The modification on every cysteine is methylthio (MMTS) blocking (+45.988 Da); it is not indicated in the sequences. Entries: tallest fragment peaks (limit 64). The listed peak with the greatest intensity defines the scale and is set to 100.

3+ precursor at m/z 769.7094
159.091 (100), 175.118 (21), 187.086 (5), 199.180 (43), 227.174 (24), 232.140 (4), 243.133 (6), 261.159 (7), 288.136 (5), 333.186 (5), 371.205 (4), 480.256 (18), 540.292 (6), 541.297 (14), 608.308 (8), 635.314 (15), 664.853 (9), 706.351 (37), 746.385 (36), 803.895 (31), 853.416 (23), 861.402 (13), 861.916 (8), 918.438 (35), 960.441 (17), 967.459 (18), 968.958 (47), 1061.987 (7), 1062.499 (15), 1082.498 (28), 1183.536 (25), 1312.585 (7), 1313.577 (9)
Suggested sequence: ALWTNDDYLQQPARPSFER (99%)
Mods: none
Chemical formula: C103H151N29O32
Precursor mass error: -0.7 ppm
Share of listed intensity explained: 56%
Backbone bonds with an ion: 11 of 18
Protein: Rab GDP-dissociation inhibitor (GDI1, P39958)
Residues: 198-216
Organism: Saccharomyces cerevisiae
Neutral mass: 2306.106 Da
Cleavage: one end was not made by the enzyme
Residues whose order the peaks leave open: A1-L2, P12-R14, P15-E18
Fragment assignments: immonium W 159.091; y1 175.118; b3 371.205; y8 2+ 480.256; y10 2+ 608.308; y5 635.314; y11 2+ 664.853; y12 2+ 746.385; y13 2+ 803.895; y14 2+ 861.402; y15 2+ 918.438; y16-NH3 2+ 960.441; y16 2+ 968.958; y17 2+ 1061.987

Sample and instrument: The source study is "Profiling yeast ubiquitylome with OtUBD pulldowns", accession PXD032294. Taxonomy: Saccharomyces cerevisiae. The sample: material: whole cell lysate, affinity pulldown eluate; medium: YPD; time: mid-exponential phase. Peptides were produced with trypsin as the protease. Spectrometer: Q Exactive.